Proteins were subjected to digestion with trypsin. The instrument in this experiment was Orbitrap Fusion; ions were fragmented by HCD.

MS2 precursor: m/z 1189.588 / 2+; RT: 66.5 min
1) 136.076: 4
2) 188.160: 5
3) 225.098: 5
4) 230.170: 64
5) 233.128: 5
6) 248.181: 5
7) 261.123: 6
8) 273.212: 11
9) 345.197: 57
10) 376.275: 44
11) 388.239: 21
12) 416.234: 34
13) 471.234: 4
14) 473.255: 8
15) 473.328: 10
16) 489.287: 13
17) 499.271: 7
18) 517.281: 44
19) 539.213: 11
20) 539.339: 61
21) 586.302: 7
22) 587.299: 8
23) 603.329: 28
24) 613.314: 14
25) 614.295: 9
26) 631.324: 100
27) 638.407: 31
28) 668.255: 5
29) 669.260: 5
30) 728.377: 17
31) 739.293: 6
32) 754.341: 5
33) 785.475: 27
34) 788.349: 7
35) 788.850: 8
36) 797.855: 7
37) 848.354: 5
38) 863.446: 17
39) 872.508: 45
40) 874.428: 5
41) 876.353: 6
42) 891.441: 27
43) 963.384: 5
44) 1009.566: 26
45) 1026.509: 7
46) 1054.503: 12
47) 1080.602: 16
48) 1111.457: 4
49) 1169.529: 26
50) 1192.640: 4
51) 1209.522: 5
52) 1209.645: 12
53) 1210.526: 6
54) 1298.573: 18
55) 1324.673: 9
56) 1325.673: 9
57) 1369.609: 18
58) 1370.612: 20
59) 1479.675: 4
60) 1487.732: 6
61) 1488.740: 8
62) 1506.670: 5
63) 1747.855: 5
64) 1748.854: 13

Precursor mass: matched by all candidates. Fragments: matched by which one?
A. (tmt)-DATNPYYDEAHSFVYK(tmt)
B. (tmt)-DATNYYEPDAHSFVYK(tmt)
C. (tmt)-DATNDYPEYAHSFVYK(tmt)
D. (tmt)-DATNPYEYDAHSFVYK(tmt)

Result: A, (tmt)-DATNPYYDEAHSFVYK(tmt).

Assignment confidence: confident
Peaks accounted for: 376.275 [y1 +K(tmt)]; 539.339 [y2 +Y]; 638.407 [y3 +V]; 785.475 [y4 +F]; 872.508 [y5 +S]; 1009.566 [y6 +H]; 1080.602 [y7 +A]; 1209.645 [y8 +E]; 1324.673 [y9 +D]; 1487.732 [y10 +Y]; 1747.855 [y12 +PY]; 874.428 [y12^2]; 345.197 [b1 +(tmt)-D]; 416.234 [b2 +A]; 517.281 [b3 +T]; 631.324 [b4 +N]; 728.377 [b5 +P]; 891.441 [b6 +Y]; 1054.503 [b7 +Y]; 1169.529 [b8 +D]; 1298.573 [b9 +E]; 1369.609 [b10 +A]; 1506.670 [b11 +H]; 499.271 [b3-H2O]; 613.314 [b4-H2O]; 614.295 [b4-NH3]; 788.349 [b12-H2O^2]; 388.239 [a2]; 489.287 [a3]; 603.329 [a4]; 863.446 [a6]; 1026.509 [a7]; 225.098 [int. HS]; 233.128 [int. PY-CO]; 261.123 [int. PY]; 471.234 [int. HSFV]; 539.213 [int. PYYD]; 668.255 [int. PYYDE]; 739.293 [int. PYYDEA]; 136.076 [Imm-Y]; 230.170 [whole tag]; 788.850 [b12-H2O^2 13C]; 1325.673 [y9 13C]; 1370.612 [b10 13C]; 1488.740 [y10 13C]